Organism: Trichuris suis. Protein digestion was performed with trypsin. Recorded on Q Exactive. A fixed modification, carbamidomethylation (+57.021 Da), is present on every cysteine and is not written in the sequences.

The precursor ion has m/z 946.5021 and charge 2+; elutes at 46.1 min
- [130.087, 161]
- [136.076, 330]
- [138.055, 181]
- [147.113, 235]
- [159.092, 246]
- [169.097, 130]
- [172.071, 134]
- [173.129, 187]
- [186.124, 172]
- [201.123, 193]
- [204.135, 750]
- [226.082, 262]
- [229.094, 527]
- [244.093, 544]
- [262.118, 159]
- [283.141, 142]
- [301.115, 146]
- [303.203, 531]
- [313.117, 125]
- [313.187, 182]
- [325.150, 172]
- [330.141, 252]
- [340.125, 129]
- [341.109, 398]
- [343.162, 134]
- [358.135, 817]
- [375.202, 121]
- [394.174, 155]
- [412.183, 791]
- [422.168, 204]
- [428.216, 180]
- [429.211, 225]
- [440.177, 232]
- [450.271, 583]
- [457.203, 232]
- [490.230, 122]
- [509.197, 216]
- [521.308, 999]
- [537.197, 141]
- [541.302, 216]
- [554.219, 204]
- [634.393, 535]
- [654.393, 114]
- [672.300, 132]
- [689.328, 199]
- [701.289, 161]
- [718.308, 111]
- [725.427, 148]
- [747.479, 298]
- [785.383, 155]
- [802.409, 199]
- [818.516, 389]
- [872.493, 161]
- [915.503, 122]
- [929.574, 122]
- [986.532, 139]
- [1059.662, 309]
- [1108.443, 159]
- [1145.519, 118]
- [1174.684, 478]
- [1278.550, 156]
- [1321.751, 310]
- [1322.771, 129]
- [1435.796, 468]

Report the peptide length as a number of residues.
A total of 18 residues.

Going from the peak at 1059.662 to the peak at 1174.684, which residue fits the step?
A residue mass of 115.027, that of aspartate (D), matches the observed gap of 115.022.

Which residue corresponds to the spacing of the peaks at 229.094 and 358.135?
A gap of 129.041 fits glutamate (E), residue mass 129.043.

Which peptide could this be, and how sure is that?
GGNEVNFDLQALIAFVGK, 0.99

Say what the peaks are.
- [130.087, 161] [y1-NH3]
- [136.076, 330] [unassigned]
- [138.055, 181] [unassigned]
- [147.113, 235] [y1]
- [159.092, 246] [unassigned]
- [169.097, 130] [unassigned]
- [172.071, 134] [internal GN]
- [173.129, 187] [unassigned]
- [186.124, 172] [y2-H2O]
- [201.123, 193] [unassigned]
- [204.135, 750] [y2]
- [226.082, 262] [internal NE-H2O]
- [229.094, 527] [b3]
- [244.093, 544] [internal NE]
- [262.118, 159] [internal NF]
- [283.141, 142] [unassigned]
- [301.115, 146] [internal GNE]
- [303.203, 531] [y3]
- [313.117, 125] [unassigned]
- [313.187, 182] [internal LQA]
- [325.150, 172] [internal NEV-H2O]
- [330.141, 252] [a4]
- [340.125, 129] [b4-H2O]
- [341.109, 398] [b4-NH3]
- [343.162, 134] [internal NEV]
- [358.135, 817] [b4]
- [375.202, 121] [internal AFVG]
- [394.174, 155] [unassigned]
- [412.183, 791] [unassigned]
- [422.168, 204] [unassigned]
- [428.216, 180] [internal DLQA]
- [429.211, 225] [a5]
- [440.177, 232] [b5-NH3]
- [450.271, 583] [y4]
- [457.203, 232] [b5]
- [490.230, 122] [internal EVNF]
- [509.197, 216] [unassigned]
- [521.308, 999] [y5]
- [537.197, 141] [unassigned]
- [541.302, 216] [unassigned]
- [554.219, 204] [b6-NH3]
- [634.393, 535] [y6]
- [654.393, 114] [unassigned]
- [672.300, 132] [unassigned]
- [689.328, 199] [unassigned]
- [701.289, 161] [b7-NH3]
- [718.308, 111] [unassigned]
- [725.427, 148] [unassigned]
- [747.479, 298] [y7]
- [785.383, 155] [unassigned]
- [802.409, 199] [unassigned]
- [818.516, 389] [y8]
- [872.493, 161] [unassigned]
- [915.503, 122] [unassigned]
- [929.574, 122] [unassigned]
- [986.532, 139] [unassigned]
- [1059.662, 309] [y10]
- [1108.443, 159] [unassigned]
- [1145.519, 118] [b11]
- [1174.684, 478] [y11]
- [1278.550, 156] [unassigned]
- [1321.751, 310] [y12]
- [1322.771, 129] [unassigned]
- [1435.796, 468] [y13]

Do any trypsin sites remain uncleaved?
No missed sites.

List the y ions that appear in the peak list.
y1, y2, y3, y4, y5, y6, y7, y8, y10, y11, y12 and y13.